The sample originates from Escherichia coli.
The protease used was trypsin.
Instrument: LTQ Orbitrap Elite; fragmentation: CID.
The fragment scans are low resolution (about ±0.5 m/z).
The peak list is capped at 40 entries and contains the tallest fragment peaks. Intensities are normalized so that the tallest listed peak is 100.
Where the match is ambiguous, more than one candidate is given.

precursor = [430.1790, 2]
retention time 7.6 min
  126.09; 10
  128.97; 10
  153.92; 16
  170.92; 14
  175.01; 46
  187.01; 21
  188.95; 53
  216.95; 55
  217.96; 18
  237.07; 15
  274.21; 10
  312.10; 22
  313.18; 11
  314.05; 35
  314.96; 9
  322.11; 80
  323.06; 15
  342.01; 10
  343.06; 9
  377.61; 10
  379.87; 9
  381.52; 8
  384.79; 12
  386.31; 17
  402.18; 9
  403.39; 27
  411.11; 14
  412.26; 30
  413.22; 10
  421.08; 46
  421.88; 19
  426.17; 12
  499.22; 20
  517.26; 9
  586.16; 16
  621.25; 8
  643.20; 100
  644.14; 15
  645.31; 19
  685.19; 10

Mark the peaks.
175.01	y1
188.95	a2
216.95	b2
312.10	y2
322.11	y5++
421.08	prec-H2O++
426.17	y3
586.16	y4
643.20	y5
644.14	y5 isotope
685.19	b6

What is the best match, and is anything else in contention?
1. SEGC(+57.02)NHR - firm

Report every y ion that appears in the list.
y1, y2, y3, y4 and y5.

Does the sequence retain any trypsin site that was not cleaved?
It has none.